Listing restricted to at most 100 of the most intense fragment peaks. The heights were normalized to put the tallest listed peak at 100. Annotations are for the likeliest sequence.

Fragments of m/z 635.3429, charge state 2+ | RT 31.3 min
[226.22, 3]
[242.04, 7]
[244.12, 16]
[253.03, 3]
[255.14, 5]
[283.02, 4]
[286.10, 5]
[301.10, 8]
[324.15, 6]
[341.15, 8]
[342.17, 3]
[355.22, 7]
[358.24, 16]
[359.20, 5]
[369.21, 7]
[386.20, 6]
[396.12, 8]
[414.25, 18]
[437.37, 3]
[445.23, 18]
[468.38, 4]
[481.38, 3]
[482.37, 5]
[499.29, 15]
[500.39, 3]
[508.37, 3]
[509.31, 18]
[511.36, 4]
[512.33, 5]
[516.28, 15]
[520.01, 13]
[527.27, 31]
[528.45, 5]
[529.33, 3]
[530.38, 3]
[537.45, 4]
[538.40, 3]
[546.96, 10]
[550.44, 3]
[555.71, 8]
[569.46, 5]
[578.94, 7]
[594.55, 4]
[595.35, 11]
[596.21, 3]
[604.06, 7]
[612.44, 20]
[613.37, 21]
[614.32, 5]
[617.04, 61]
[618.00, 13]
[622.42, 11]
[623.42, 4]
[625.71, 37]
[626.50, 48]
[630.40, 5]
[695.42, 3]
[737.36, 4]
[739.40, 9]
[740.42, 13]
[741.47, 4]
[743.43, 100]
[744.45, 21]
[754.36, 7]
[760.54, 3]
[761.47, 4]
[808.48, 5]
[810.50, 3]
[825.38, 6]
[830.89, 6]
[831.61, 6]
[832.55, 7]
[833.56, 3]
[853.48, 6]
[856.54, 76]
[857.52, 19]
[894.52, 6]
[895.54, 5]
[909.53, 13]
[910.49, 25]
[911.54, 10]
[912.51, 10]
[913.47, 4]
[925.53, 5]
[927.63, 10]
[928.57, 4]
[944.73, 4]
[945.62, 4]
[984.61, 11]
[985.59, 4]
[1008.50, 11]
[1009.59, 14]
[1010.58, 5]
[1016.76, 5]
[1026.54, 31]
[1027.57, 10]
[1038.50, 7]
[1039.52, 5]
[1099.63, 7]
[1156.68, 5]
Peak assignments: y2-H2O (226.22) | y2 (244.12) | b3 (286.10) | y3-NH3 (341.15) | y3 (358.24) | y3 iso1 (359.20) | a5 (386.20) | b5-H2O (396.12) | b5 (414.25) | y4 (445.23) | y5-NH3 or a6 (499.29) | b6-H2O (509.31) | y5 (516.28) | b6 (527.27) | b6 iso1 (528.45) | y6-NH3 (613.37) | y6-NH3 iso1 (614.32) | b7-H2O (622.42) | b7-H2O iso1 (623.42) | p-H2O(2+) (626.50) | y6 (630.40) | b8-NH3 (737.36) | y7 (743.43) | y7 iso1 (744.45) | b8 (754.36) | b9-NH3 (808.48) | b9 (825.38) | y8 (856.54) | y8 iso1 (857.52) | b10-H2O (894.52) | y9-H2O (909.53) | y9-NH3 (910.49) | y9-NH3 iso1 (911.54) | b10 (912.51) | b10 iso1 (913.47) | y9 (927.63) | y9 iso1 (928.57) | y10 (984.61) | y10 iso1 (985.59) | b11-H2O (1008.50) | b11-NH3 (1009.59) | b11-NH3 iso1 (1010.58) | b11 (1026.54) | b11 iso1 (1027.57) | y11 (1099.63) | y12 (1156.68)
Assignment: IGDGALINASNPK (prob. 99%)
PTMs: none; Elemental formula: C54H92N16O19; Termini: one end was not made by the enzyme

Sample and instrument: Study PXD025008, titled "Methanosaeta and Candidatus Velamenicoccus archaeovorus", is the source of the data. The sample: run type: fraction series; organism: Methanosaeta and Candidatus Velamenicoccus archaeovorus (enrichment culture); material: cells; medium: methanogenic medium with limonene as carbon source; fraction: gel slice 10. The protein sample was treated with trypsin for digestion. Setup: LTQ Orbitrap Velos, CID. Expect fragment mass errors of up to 0.5 m/z.